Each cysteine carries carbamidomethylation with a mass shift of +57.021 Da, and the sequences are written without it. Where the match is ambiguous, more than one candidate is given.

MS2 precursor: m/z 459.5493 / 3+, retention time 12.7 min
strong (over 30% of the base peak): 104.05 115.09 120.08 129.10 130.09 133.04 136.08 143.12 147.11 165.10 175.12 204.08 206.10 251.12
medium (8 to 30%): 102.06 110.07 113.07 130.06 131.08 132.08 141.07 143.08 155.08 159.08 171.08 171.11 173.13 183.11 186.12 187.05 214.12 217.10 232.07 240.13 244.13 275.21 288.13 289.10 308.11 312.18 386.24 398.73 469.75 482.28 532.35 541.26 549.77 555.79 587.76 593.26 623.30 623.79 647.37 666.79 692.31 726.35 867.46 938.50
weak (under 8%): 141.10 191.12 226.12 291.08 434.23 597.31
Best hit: MFCAGYDKEKK [very high]
Modifications: only the fixed ones | Chemical formula: C60H93N15O18S2 | Calculated mass: 1375.6264 Da | Error: -0.3 ppm | Share of listed intensity explained: 49% | Cleavages seen: 8 of 10 | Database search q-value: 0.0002 | Source protein: coagulation factor Xa (f10, A0A1S3MXE9) | Location: 404-414
Annotated peaks:
- imm(E), 102.06
- imm(M), 104.05
- imm(F), 120.08
- y1-H2O, 129.10
- y1-NH3, 130.09
- imm(C(cam)), 133.04
- imm(Y), 136.08
- y1, 147.11
- a2, 251.12
- y2, 275.21
- int(CAG), 289.10
- y3-H2O, 386.24
- y7++, 434.23
- y8++, 469.75
- y4, 532.35
- y9-NH3++, 541.26
- y9++, 549.77
- y10++, 623.30
- y5, 647.37
- y7, 867.46
- y8, 938.50

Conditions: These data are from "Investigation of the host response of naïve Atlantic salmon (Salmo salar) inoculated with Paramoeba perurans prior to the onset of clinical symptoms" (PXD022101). The sample under study is from Salmo salar. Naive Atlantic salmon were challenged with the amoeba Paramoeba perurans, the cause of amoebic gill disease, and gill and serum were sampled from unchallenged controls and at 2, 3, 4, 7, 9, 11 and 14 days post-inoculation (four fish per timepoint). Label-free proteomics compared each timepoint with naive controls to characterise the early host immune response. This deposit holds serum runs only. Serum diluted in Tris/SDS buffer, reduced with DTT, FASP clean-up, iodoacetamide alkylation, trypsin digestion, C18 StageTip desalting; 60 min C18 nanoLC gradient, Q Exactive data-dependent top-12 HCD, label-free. Sample details: material: blood serum. Protein digestion was performed with trypsin. The fragmentation method was HCD, and the measurements were made on Q Exactive.